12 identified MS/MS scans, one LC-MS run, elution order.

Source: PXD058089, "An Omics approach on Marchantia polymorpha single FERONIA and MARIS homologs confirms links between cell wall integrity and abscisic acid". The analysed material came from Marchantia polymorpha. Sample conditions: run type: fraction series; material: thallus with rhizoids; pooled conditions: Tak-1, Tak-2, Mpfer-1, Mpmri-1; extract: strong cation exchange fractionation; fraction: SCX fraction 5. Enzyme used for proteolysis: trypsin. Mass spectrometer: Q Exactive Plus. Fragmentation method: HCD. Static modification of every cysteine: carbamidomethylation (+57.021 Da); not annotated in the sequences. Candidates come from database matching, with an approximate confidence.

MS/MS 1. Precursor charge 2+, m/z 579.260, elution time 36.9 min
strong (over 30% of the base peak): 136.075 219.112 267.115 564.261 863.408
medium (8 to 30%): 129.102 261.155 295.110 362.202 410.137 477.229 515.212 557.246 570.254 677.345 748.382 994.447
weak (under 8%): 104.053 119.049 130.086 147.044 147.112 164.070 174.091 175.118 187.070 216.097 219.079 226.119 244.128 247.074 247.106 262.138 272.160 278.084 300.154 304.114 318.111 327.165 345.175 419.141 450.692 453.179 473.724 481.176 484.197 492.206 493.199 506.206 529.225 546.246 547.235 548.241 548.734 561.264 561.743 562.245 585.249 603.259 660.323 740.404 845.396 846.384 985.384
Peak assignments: 267.115 (a2), 136.075 (imm(Y)), 863.408 (y8), 564.261 (y5), 410.137 (b3), 748.382 (y7), 677.345 (y6), 994.447 (y9), 362.202 (y3), 129.102 (y1-H2O), 295.110 (b2), 261.155 (y2), 570.254 (parent-H2O(2+)), 477.229 (y4), 300.154 (DAI internal), 318.111 (MDA internal), 147.112 (y1), 481.176 (b4), 104.053 (imm(M)), 845.396 (y8-H2O), 247.074 (MD internal), 846.384 (y8-NH3), 244.128 (y2-NH3), 304.114 (SDT internal), 187.070 (DA internal), 130.086 (y1-NH3), 453.179 (a4), 345.175 (y3-NH3), 546.246 (y5-H2O), 216.097 (TN internal), 547.235 (y5-NH3), 272.160 (AIS internal), 219.079 (MD-CO internal), 660.323 (y6-NH3)
Proposed peptides:
#1 YMDAISDTNK: secure, 99%
PTMs: none | Chemical formula: C48H76N12O19S | Share of listed intensity explained: 70% | Bond coverage: 9 of 9 | Protein: Uncharacterized protein (AXG93_3017s1510, A0A176WGM4) | Taxon: Marchantia polymorpha

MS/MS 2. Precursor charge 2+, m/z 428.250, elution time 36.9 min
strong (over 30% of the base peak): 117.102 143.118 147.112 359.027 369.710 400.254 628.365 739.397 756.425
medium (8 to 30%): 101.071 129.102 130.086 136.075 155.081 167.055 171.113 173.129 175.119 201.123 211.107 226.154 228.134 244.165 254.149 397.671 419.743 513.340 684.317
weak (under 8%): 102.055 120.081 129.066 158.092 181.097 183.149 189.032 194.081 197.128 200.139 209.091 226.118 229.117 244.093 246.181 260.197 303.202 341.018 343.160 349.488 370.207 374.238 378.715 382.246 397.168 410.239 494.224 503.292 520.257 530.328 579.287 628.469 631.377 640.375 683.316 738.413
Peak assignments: 400.254 (y4), 628.365 (y6), 739.397 (y7-NH3), 756.425 (y7), 147.112 (y1), 369.710 (y7-H2O(2+)), 228.134 (b2), 129.102 (y1-H2O), 201.123 (DL-CO internal), 513.340 (y5), 211.107 (b2-NH3), 130.086 (y1-NH3), 254.149 (PGV internal), 155.081 (PG internal), 101.071 (imm(Q)), 378.715 (y7(2+)), 244.093 (QD internal), 343.160 (b3), 738.413 (y7-H2O), 303.202 (y3), 200.139 (a2), 246.181 (y2), 382.246 (y4-H2O), 229.117 (DL internal)
Proposed peptides:
#1 VQDLPGVK: secure, 99%
PTMs: none | Chemical formula: C38H66N10O12 | Share of listed intensity explained: 56% | Bond coverage: 7 of 7 | Protein: Small ribosomal subunit protein uS12m (RPS12, P26871) | Taxon: Marchantia polymorpha

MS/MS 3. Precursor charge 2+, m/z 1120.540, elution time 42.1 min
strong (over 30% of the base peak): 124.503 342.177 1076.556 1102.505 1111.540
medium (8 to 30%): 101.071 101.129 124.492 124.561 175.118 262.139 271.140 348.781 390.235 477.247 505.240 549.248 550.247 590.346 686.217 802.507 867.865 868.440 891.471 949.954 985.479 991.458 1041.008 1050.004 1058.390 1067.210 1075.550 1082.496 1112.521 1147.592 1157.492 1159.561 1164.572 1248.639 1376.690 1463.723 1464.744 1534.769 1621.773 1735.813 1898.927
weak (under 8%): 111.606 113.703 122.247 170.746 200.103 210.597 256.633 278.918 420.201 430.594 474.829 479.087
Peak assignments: 342.177 (b4), 1111.540 (parent-H2O(2+)), 1076.556 (y10), 271.140 (b3), 1463.723 (y14), 1621.773 (y16), 1248.639 (y12), 985.479 (y19(2+)), 390.235 (y3), 1147.592 (y11), 949.954 (y18(2+)), 891.471 (y8), 590.346 (y5), 262.139 (y2), 1376.690 (y13), 101.071 (imm(Q)), 1898.927 (y18), 1041.008 (y20-NH3(2+)), 1534.769 (y15), 505.240 (b5), 477.247 (a5), 868.440 (y17(2+)), 200.103 (AQ internal)
Proposed peptides:
#1 AAQAYNSASQTAGQTAETVKDK: secure, 99%
PTMs: none | Chemical formula: C92H150N28O37 | Share of listed intensity explained: 44% | Bond coverage: 14 of 21 | Protein: Uncharacterized protein (AXG93_4698s1100, A0A176VHW0) | Taxon: Marchantia polymorpha

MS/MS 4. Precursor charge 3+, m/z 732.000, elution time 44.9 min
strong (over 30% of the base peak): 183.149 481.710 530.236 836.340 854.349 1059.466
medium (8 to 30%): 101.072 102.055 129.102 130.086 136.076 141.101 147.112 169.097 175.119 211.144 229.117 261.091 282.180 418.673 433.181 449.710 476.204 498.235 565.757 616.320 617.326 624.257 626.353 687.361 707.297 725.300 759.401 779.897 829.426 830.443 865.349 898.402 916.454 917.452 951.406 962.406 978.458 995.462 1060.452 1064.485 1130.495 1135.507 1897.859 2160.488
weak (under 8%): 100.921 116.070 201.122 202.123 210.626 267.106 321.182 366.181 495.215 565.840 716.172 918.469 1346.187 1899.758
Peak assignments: 854.349 (b7), 530.236 (y9(2+)), 1059.466 (y9), 481.710 (y8(2+)), 183.149 (PI-CO internal), 836.340 (b7-H2O), 995.462 (y9-CH4SO), 962.406 (y8), 282.180 (PIA internal), 498.235 (y9-CH4SO(2+)), 865.349 (y7), 129.102 (y1-H2O), 211.144 (PI internal), 418.673 (b7-H2O(2+)), 1135.507 (b10), 1130.495 (y10), 147.112 (y1), 725.300 (b6), 141.101 (AP-CO internal), 433.181 (y7(2+)), 102.055 (imm(E)), 130.086 (y1-NH3), 565.757 (y10(2+)), 169.097 (AP internal), 476.204 (b8(2+)), 951.406 (b8), 1064.485 (b9), 624.257 (b5), 229.117 (EV internal), 707.297 (b6-H2O), 449.710 (y8-CH4SO(2+)), 267.106 (b2), 366.181 (b3), 495.215 (b4), 201.122 (EV-CO internal)
Proposed peptides:
#1 HEVEETEPIAPPPM(ox)SEEEK: secure, 99%
PTMs: oxidation on M14 | Chemical formula: C93H144N22O37S | Share of listed intensity explained: 71% | Bond coverage: 12 of 18 | Protein: Uncharacterized protein (Mp_5g08930, A0AAF6BGF4) | Taxon: Marchantia polymorpha

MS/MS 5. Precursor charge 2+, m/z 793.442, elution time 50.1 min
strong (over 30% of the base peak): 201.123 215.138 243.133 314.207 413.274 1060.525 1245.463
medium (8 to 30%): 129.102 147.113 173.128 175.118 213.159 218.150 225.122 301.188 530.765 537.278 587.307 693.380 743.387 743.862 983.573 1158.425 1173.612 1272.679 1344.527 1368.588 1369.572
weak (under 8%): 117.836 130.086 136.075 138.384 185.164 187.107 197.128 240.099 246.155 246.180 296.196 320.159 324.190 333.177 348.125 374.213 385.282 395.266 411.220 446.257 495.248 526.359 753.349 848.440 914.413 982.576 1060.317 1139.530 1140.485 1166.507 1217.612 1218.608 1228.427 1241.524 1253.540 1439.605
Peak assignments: 1060.525 (y9), 413.274 (b4), 314.207 (b3), 201.123 (b2), 1173.612 (y10), 129.102 (y1-H2O), 530.765 (y9(2+)), 1272.679 (y11), 147.113 (y1), 173.128 (a2), 693.380 (y12(2+)), 587.307 (y10(2+)), 848.440 (y7), 296.196 (b3-H2O), 130.086 (y1-NH3), 395.266 (b4-H2O), 526.359 (b5), 385.282 (a4)
Proposed peptides:
#1 TVIVIPDTQSQEKK: probable, 90%
PTMs: none | Chemical formula: C69H120N18O24 | Share of listed intensity explained: 42% | Bond coverage: 6 of 13

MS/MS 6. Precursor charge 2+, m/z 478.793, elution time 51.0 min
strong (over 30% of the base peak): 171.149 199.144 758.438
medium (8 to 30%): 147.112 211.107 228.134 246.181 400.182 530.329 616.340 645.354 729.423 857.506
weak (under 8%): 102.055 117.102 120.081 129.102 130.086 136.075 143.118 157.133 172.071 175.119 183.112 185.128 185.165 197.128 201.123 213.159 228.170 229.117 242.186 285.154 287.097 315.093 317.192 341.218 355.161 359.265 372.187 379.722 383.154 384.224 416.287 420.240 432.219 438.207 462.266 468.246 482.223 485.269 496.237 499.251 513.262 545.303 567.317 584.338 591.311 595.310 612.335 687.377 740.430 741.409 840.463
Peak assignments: 171.149 (a2), 758.438 (y7), 199.144 (b2), 645.354 (y6), 530.329 (y5), 857.506 (y8), 400.182 (LDNG internal), 246.181 (y2), 147.112 (y1), 285.154 (NGI internal), 185.165 (VL-CO internal), 129.102 (y1-H2O), 416.287 (y4), 287.097 (DNG internal), 130.086 (y1-NH3), 741.409 (y7-NH3), 379.722 (y7(2+)), 359.265 (y3), 172.071 (NG internal), 213.159 (VL internal), 740.430 (y7-H2O), 228.170 (y2-H2O), 201.123 (LD-CO internal), 384.224 (NGIV internal), 229.117 (LD internal)
Proposed peptides:
#1 VVLDNGIVK: secure, 99%
PTMs: none | Chemical formula: C43H77N11O13 | Share of listed intensity explained: 67% | Bond coverage: 8 of 8 | Protein: rhamnogalacturonan endolyase (AXG93_731s1150, A0A176VQJ8) | Taxon: Marchantia polymorpha

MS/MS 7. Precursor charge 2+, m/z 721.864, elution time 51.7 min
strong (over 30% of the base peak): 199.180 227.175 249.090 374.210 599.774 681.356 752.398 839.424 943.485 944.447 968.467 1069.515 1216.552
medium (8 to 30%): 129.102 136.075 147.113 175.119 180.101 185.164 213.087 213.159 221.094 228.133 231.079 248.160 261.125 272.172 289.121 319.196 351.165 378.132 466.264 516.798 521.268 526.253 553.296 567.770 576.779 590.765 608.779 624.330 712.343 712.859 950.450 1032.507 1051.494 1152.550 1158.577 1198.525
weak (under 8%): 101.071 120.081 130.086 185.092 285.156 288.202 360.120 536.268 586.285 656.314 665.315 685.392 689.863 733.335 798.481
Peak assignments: 839.424 (y9), 199.180 (a2), 1069.515 (y11), 681.356 (y7), 227.175 (b2), 1216.552 (y12), 968.467 (y10), 599.774 (y12-H2O(2+)), 374.210 (b3), 249.090 (M(ox)T internal), 752.398 (y8), 1152.550 (y12-CH4SO), 553.296 (y5), 129.102 (y1-H2O), 248.160 (y2), 712.859 (parent-H2O(2+)), 147.113 (y1), 608.779 (y12(2+)), 378.132 (M(ox)TE internal), 319.196 (y3), 466.264 (y4), 221.094 (M(ox)T-CO internal), 261.125 (IM(ox) internal), 576.779 (y12-CH4SO(2+)), 231.079 (M(ox)T-H2O internal), 950.450 (y10-H2O), 1051.494 (y11-H2O), 526.253 (y11-H2O(2+)), 624.330 (y6), 656.314 (y13-H2O(2+)), 665.315 (y13(2+)), 120.081 (imm(F)), 360.120 (M(ox)TE-H2O internal), 689.863 (parent-CH4SO(2+)), 586.285 (b5-H2O), 130.086 (y1-NH3), 536.268 (y5-NH3)
Proposed peptides:
#1 LIM(ox)TESAGASFATK: secure, 99%
PTMs: oxidation on M3 | Chemical formula: C62H103N15O22S | Share of listed intensity explained: 74% | Bond coverage: 13 of 13 | Protein: Xyloglucan endotransglucosylase/hydrolase (AXG93_700s1030, A0A176WQ26) | Taxon: Marchantia polymorpha

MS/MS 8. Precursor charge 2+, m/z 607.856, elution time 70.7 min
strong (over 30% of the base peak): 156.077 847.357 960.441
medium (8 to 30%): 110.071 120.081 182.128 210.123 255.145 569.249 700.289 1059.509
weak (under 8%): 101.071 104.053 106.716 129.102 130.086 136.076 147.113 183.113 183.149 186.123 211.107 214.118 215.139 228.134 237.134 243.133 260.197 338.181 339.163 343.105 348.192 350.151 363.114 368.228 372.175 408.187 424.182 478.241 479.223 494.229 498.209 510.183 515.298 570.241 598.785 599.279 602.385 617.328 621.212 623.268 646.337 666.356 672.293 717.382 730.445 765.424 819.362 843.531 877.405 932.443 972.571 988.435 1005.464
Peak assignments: 215.139 (a2), 243.133 (b2), 101.071 (imm(Q)), 972.571 (y8), 147.113 (y1), 260.197 (y2), 843.531 (y7), 372.175 (b3), 129.102 (y1-H2O), 730.445 (y6), 130.086 (y1-NH3), 602.385 (y5)
Proposed peptides:
#1 LEELQQTLLK: probable, 90%
PTMs: none | Chemical formula: C54H95N13O18 | Share of listed intensity explained: 8% | Bond coverage: 6 of 9 | Protein: AMP-activated protein kinase glycogen-binding domain-containing protein (Mp_7g03320, A0AAF6BVQ0) | Taxon: Marchantia polymorpha

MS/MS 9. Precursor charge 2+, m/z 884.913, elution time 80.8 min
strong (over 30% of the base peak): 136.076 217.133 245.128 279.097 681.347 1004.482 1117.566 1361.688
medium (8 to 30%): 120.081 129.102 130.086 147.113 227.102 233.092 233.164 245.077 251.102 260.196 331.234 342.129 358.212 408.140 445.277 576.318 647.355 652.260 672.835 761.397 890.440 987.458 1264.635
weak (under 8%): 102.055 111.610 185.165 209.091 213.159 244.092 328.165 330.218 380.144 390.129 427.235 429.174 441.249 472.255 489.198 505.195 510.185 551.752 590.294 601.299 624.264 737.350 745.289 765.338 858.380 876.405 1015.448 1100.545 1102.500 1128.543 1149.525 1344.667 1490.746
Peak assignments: 1004.482 (y9), 681.347 (y12(2+)), 279.097 (b2), 245.128 (PF internal), 1117.566 (y10), 1361.688 (y12), 217.133 (PF-CO internal), 136.076 (imm(Y)), 890.440 (y8), 147.113 (y1), 761.397 (y7), 251.102 (a2), 1264.635 (y11), 408.140 (b3), 120.081 (imm(F)), 445.277 (y4), 358.212 (PFI internal), 576.318 (y5), 245.077 (DE internal), 652.260 (b5), 331.234 (y3), 130.086 (y1-NH3), 647.355 (y6), 129.102 (y1-H2O), 227.102 (EP internal), 260.196 (y2), 987.458 (y9-NH3), 342.129 (DEP internal), 672.835 (y12-NH3(2+)), 624.264 (a5), 505.195 (b4), 489.198 (DEPF internal), 472.255 (PFIN internal), 380.144 (a3), 102.055 (imm(E)), 765.338 (b6), 601.299 (PFINE internal), 390.129 (b3-H2O), 737.350 (y13-NH3(2+)), 209.091 (EP-H2O internal), 1344.667 (y12-NH3), 244.092 (NE internal), 429.174 (NENA internal), 1100.545 (y10-NH3), 876.405 (parent-NH3(2+))
Proposed peptides:
#1 YDEPFINENAMNAIK: secure, 99%
PTMs: none | Chemical formula: C78H117N19O26S | Share of listed intensity explained: 89% | Bond coverage: 13 of 14 | Protein: Uncharacterized protein (AXG93_2278s1080, A0A176WG27) | Taxon: Marchantia polymorpha

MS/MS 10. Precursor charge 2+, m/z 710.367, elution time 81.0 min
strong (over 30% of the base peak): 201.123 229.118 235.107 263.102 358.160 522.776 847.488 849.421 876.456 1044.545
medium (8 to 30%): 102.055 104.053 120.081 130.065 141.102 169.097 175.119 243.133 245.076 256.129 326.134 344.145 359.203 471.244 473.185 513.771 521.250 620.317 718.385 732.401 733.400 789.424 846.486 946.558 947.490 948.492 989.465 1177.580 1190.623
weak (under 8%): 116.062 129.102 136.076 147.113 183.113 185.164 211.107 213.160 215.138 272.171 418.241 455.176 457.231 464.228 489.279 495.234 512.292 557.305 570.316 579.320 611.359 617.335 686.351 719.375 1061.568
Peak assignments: 1044.545 (y10), 522.776 (y10(2+)), 263.102 (b2), 235.107 (a2), 876.456 (y8), 948.492 (y9 13C), 169.097 (PA internal), 789.424 (y7), 947.490 (y9), 120.081 (imm(F)), 732.401 (y6), 141.102 (PA-CO internal), 513.771 (y10-H2O(2+)), 175.119 (y1), 359.203 (y3), 256.129 (PAS internal), 579.320 (y11(2+)), 136.076 (imm(Y)), 617.335 (y5-H2O), 570.316 (y11-H2O(2+)), 272.171 (y2)
Proposed peptides:
#1 DFLPASGPLYSPR: secure, 99%
PTMs: none | Chemical formula: C66H98N16O19 | Share of listed intensity explained: 49% | Bond coverage: 9 of 12 | Protein: Protein kinase domain-containing protein (AXG93_3310s1170, A0A176W0X2) | Taxon: Marchantia polymorpha
Further peaks fit a co-eluting peptide: EVDEVLLVGGMTR [z=2] - 229.118 (b2), 344.145 (b3), 464.228 (y4), 473.185 (b4), 521.250 (y5), 620.317 (y6), 733.400 (y7), 846.486 (y8)

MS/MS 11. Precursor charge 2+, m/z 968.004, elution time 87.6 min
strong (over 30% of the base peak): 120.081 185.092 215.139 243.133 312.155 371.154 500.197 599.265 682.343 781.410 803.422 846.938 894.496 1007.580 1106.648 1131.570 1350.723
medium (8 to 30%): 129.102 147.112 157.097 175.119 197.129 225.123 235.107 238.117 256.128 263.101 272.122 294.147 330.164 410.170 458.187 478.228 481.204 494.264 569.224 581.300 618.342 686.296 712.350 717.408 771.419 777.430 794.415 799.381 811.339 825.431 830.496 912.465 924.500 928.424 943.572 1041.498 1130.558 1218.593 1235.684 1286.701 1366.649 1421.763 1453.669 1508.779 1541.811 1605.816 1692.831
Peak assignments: 803.422 (y15(2+)), 1007.580 (y9), 894.496 (y8), 682.343 (y6), 781.410 (y7), 215.139 (a2), 846.938 (y16(2+)), 371.154 (PSAD internal), 1106.648 (y10), 599.265 (PSADEV internal), 500.197 (PSADE internal), 1350.723 (y12), 312.155 (b3-H2O), 243.133 (b2), 185.092 (SP internal), 1605.816 (y15), 771.419 (y15-CH4SO(2+)), 830.496 (y8-CH4SO), 1421.763 (y13), 494.264 (y4), 1235.684 (y11), 581.300 (y5), 1508.779 (y14), 147.112 (y1), 157.097 (SP-CO internal), 294.147 (y2), 717.408 (y7-CH4SO), 928.424 (b9), 330.164 (b3), 618.342 (y11(2+)), 238.117 (PSA-H2O internal), 129.102 (y1-H2O), 811.339 (b8-H2O), 225.123 (b2-H2O), 794.415 (y15-H2O(2+)), 1041.498 (b10), 272.122 (SPS internal), 256.128 (PSA internal)
Proposed peptides:
#1 EISPSADEVIIVTSSLM(ox)K: secure, 99%
PTMs: oxidation on M17 | Chemical formula: C83H143N19O31S | Share of listed intensity explained: 72% | Bond coverage: 15 of 17 | Protein: Coatomer subunit gamma (AXG93_2839s1150, A0A176VDS9) | Taxon: Marchantia polymorpha

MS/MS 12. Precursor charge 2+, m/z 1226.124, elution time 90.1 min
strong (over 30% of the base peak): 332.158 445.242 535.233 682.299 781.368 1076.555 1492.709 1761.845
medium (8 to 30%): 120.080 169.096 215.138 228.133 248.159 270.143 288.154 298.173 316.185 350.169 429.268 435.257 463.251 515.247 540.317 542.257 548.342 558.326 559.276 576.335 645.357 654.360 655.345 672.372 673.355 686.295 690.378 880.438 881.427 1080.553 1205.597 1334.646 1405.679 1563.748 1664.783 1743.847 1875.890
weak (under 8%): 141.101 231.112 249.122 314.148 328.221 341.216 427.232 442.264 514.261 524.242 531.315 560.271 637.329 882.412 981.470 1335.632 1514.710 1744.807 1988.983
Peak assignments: 1761.845 (y17), 1076.555 (y10), 682.299 (y6), 781.368 (y7), 1492.709 (y14), 332.158 (b3-H2O), 445.242 (b4-H2O), 535.233 (y5), 1875.890 (y18), 463.251 (b4), 881.427 (y17(2+)), 1405.679 (y13), 1205.597 (y11), 1334.646 (y12), 690.378 (b6), 880.438 (y8), 558.326 (b5-H2O), 350.169 (b3), 576.335 (b5), 673.355 (b6-NH3), 1563.748 (y15), 548.342 (a5), 435.257 (a4), 248.159 (y2), 429.268 (TTLL internal), 120.080 (imm(F)), 298.173 (TTL-H2O internal), 215.138 (TL internal), 1664.783 (y16), 672.372 (b6-H2O), 1743.847 (y17-H2O), 228.133 (LN internal), 316.185 (TTL internal), 270.143 (PTA internal), 1988.983 (y19), 249.122 (b2), 341.216 (LLN internal), 328.221 (TLL internal), 442.264 (TLLN internal), 1744.807 (y17-NH3), 231.112 (b2-H2O)
Proposed peptides:
#1 FTTLLNPTASAEEPVVVFGDDTK: secure, 99%
PTMs: none | Chemical formula: C110H171N25O38 | Share of listed intensity explained: 80% | Bond coverage: 17 of 22 | Protein: SEC7 domain-containing protein (AXG93_2446s1170, A0A176W8N8) | Taxon: Marchantia polymorpha